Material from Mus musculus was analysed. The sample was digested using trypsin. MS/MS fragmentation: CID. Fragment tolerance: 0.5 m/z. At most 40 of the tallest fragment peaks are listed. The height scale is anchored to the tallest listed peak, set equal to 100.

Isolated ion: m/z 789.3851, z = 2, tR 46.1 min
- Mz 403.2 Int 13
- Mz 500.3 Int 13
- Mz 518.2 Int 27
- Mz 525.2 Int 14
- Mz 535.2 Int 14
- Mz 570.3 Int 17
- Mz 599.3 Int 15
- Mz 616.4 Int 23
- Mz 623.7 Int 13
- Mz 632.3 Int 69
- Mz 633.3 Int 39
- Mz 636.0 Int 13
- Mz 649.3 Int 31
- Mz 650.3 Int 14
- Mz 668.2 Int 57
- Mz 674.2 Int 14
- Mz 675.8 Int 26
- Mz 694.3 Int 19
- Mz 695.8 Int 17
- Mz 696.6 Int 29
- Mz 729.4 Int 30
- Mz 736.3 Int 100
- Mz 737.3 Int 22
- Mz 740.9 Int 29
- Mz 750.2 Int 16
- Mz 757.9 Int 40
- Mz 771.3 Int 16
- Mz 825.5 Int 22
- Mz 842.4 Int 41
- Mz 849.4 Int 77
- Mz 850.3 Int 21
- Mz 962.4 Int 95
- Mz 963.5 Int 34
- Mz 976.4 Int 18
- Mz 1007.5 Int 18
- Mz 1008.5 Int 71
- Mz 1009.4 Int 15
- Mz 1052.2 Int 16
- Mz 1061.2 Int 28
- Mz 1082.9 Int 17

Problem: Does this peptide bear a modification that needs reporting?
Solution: No modification to report.

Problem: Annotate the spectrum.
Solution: 518.2 (y4), 649.3 (y5), 736.3 (y6), 849.4 (y7), 962.4 (y8), 696.6 (y12^2), 616.4 (b6), 729.4 (b7), 842.4 (b8), 599.3 (b6-17), 825.5 (b8-17), 403.2 (y3 or b4), 500.3 (b5-17 or y4-18), 650.3 (y5 isotope), 737.3 (y6 isotope), 850.3 (y7 isotope), 963.5 (y8 isotope)

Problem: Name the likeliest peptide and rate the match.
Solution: VSDTNVILSMDNNR
Confidence in the match: confident, 99%

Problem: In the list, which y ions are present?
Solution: y4, y5, y6, y7, y8 and y12.

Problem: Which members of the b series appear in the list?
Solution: b6, b7 and b8.

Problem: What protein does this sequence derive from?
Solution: Keratin, type II cytoskeletal 79 (Krt79, Q8VED5), residues 290 to 303; number of other genes with the same peptide: 1.

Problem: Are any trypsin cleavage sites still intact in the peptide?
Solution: None.